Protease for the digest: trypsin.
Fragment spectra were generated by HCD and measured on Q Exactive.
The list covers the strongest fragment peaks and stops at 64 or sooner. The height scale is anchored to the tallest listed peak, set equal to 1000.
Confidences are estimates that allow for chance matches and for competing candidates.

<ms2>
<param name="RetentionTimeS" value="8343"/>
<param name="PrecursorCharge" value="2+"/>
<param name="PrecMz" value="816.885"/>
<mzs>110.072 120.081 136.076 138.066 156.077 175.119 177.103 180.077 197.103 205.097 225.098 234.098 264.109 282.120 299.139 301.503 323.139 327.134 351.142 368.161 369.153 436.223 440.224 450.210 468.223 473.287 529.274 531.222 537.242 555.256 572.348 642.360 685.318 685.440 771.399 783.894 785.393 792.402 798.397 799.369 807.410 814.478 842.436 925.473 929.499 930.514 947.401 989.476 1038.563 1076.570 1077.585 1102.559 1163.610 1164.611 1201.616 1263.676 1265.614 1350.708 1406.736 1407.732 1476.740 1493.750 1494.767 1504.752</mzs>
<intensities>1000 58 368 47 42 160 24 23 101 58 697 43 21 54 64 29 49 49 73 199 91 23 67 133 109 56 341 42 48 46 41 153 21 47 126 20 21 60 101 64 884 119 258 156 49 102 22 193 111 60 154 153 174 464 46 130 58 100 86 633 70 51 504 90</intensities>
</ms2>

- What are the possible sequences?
  - GFYYLM(+15.99)AELPQER: 90%

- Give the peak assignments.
  120.081: imm(F); 136.076: imm(Y); 175.119: y1; 177.103: a2; 205.097: b2; 368.161: b3; 529.274: y4; 531.222: b4; 642.360: y5; 771.399: y6; 842.436: y7; 925.473: y8-64; 989.476: y8; 1038.563: y9-64; 1102.559: y9; 1201.616: y10-64; 1265.614: y10
Probably mixed in: HSGSVSFDEIVNIAR (2+), giving 225.098: b2; 282.120: b3; 369.153: b4; 468.223: b5; 473.287: y4; 555.256: b6; 572.348: y5; 685.440: y6; 814.478: y7; 1076.570: y9; 1163.610: y10; 1406.736: y13